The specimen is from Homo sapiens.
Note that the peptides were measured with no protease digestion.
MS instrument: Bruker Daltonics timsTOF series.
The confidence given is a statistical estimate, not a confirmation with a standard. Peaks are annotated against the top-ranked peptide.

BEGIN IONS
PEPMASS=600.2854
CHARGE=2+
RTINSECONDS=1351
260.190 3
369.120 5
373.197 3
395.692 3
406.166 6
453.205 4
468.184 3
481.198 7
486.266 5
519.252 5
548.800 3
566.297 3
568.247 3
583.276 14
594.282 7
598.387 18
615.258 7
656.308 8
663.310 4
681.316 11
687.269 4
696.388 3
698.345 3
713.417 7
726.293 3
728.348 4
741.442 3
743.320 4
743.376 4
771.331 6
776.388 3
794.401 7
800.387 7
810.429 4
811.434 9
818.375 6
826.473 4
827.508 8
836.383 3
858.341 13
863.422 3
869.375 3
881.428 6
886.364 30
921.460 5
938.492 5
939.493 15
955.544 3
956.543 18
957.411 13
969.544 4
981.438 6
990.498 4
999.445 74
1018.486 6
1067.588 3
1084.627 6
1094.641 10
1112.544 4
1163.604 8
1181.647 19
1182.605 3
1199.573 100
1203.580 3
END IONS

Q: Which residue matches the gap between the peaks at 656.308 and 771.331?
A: The step is 115.023; aspartate (D) has residue mass 115.027 and matches it.

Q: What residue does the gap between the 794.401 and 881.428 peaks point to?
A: The step is 87.027; serine (S) has residue mass 87.032 and matches it.

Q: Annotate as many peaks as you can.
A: 406.166 y3 +SHY; 519.252 y4 +I; 656.308 y5 +H; 771.331 y6 +D; 886.364 y7 +D; 999.445 y8 +L; 1112.544 y9 +I; 681.316 b6; 794.401 b7 +I; 881.428 b8 +S; 1018.486 b9 +H; 981.438 y8-H2O; 663.310 b6-H2O; 776.388 b7-H2O; 863.422 b8-H2O; 990.498 a9; 1199.573 parent; 453.205 int DHIS; 481.198 int LDDH

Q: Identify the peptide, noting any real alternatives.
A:
1) SILDDHISHY (prob. 99%)